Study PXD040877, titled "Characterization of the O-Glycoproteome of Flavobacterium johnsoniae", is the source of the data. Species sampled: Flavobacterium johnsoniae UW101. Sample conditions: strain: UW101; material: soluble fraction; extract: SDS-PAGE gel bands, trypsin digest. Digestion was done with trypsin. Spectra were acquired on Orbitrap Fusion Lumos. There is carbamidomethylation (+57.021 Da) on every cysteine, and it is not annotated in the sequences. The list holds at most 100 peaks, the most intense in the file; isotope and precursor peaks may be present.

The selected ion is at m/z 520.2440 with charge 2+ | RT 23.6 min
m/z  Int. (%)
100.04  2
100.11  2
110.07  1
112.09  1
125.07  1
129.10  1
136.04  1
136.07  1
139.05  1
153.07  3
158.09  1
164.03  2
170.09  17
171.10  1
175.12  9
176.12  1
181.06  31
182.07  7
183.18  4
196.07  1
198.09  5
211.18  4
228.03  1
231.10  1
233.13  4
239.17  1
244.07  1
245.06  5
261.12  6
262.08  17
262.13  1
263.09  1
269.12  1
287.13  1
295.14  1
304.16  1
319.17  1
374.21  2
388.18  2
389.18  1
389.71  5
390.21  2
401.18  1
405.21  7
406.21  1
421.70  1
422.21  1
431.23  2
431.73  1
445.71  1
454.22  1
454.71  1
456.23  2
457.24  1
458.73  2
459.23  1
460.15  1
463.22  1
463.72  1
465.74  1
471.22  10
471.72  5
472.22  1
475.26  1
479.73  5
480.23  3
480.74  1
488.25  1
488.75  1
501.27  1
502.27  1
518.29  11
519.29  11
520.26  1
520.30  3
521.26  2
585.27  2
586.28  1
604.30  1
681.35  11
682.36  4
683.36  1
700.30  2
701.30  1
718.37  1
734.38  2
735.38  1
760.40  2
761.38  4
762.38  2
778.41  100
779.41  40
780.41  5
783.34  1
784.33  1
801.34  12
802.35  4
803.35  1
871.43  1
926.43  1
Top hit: NM[Oxidation]PYITER
Match confidence: confident, 99%
Modified residues: oxidation on M2 | Elemental formula: C44H70N12O15S | Cleavages seen: 7 of 7 | Species: Flavobacterium johnsoniae | Precursor neutral mass: 1038.473 Da | Peptide ends: one end was not made by the enzyme | Residues whose order the peaks leave open: none
Peaks accounted for:
* 112.09 = R-17 immonium
* 136.07 = Y immonium
* 158.09 = y1-17
* 175.12 = y1
* 176.12 = y1 M+1
* 198.09 = b2-64
* 231.10 = internal TE
* 233.13 = internal PY-28
* 244.07 = b2-18
* 245.06 = b2-17
* 261.12 = internal PY
* 262.08 = b2
* 262.13 = internal PY M+1
* 263.09 = b2 M+1
* 287.13 = y2-17
* 295.14 = b3-64
* 304.16 = y2
* 374.21 = internal PYI
* 388.18 = y3-17
* 389.18 = y3-17 M+1
* 389.71 = y6(2+)
* 390.21 = y6(2+) M+1
* 405.21 = y3
* 406.21 = y3 M+1
* 431.23 = y7-64(2+)
* 431.73 = y7-64(2+) M+1
* 454.22 = y7-18(2+)
* 454.71 = y7-17(2+)
* 463.22 = y7(2+)
* 475.26 = internal PYIT
* 488.25 = precursor-64(2+)
* 488.75 = precursor-64(2+) M+1
* 501.27 = y4-17
* 502.27 = y4-17 M+1
* 518.29 = y4
* 604.30 = internal PYITE
* 681.35 = y5
* 682.36 = y5 M+1
* 683.36 = y5 M+2
* 760.40 = y6-18
* 761.38 = y6-17
* 762.38 = y6-17 M+1
* 778.41 = y6
* 779.41 = y6 M+1
* 780.41 = y6 M+2